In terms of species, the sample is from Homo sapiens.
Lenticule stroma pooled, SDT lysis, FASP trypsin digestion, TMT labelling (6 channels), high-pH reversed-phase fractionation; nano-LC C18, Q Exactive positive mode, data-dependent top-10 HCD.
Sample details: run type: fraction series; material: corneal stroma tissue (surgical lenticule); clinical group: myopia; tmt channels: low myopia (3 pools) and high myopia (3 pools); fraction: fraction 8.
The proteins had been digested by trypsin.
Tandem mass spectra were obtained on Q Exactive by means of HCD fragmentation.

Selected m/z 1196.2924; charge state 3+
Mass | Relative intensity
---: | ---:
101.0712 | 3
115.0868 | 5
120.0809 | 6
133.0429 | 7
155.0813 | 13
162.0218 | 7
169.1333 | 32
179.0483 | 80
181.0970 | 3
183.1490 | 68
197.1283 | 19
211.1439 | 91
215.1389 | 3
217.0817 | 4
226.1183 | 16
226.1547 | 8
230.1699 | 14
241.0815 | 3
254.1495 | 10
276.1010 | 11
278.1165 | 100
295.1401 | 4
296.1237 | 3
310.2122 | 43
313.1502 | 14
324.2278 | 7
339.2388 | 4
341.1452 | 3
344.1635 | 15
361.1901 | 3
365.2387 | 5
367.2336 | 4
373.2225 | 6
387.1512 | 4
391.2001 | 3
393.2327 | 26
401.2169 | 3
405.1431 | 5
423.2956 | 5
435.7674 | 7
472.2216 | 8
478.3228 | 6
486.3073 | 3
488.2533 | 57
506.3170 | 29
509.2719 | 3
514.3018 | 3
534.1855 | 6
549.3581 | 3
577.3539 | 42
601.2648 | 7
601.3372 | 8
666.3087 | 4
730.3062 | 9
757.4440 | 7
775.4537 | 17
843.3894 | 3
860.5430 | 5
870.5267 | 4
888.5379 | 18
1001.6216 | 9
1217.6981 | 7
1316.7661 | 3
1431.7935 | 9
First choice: (tmt)-YIAPTILTDVDPQSPVM(ox)QEEIFGPVLPIVC(cam) - low; else (tmt)-YIAPTILTDVDPQSPVMQEEIFGP(ox)VLPIVC(cam) - very low; else (tmt)-YIAPTILTDVDP(ox)QSPVMQEEIFGPVLPIVC(cam) - very low; else (tmt)-YIAPTILTDVDPQSP(ox)VMQEEIFGPVLPIVC(cam) - very low
These differ only in where the modification sits.
From protein: Aldehyde dehydrogenase, dimeric NADP-preferring (ALDH3A1, P30838) | Location: 315-344 | Protein's organism: Homo sapiens | Observed mass: 3585.855 Da
Peak annotations for the first candidate: 101.0712 (Imm-Q), 120.0809 (Imm-F), 133.0429 (Imm-C(cam)), 155.0813 (int. GP), 169.1333 (int. PV-CO), 179.0483 (y1), 183.1490 (int. LP-CO), 197.1283 (int. PV), 211.1439 (int. LP), 215.1389 (int. TI), 217.0817 (int. TD), 226.1183 (int. PQ), 230.1699 (intact tag), 254.1495 (int. GPV), 276.1010 (int. M(ox)Q), 278.1165 (y2), 295.1401 (int. PQS-H2O), 310.2122 (int. PVL), 313.1502 (int. PQS), 324.2278 (int. LPI), 341.1452 (int. DPQ), 344.1635 (int. PVM(ox)), 365.2387 (a1), 367.2336 (int. GPVL), 387.1512 (int. QEE), 391.2001 (y3), 393.2327 (b1), 401.2169 (int. FGPV), 405.1431 (int. M(ox)QE), 423.2956 (int. VLPI), 472.2216 (int. PVM(ox)Q), 478.3228 (a2), 488.2533 (y4), 506.3170 (b2), 509.2719 (int. PQSPV), 534.1855 (int. M(ox)QEE), 549.3581 (a3), 577.3539 (b3), 601.2648 (int. PVM(ox)QE), 601.3372 (y5), 730.3062 (int. PVM(ox)QEE), 757.4440 (b5-H2O), 775.4537 (b5), 860.5430 (a6), 870.5267 (b6-H2O), 888.5379 (b6), 1001.6216 (b7), 1217.6981 (b9), 1316.7661 (b10), 1431.7935 (b11)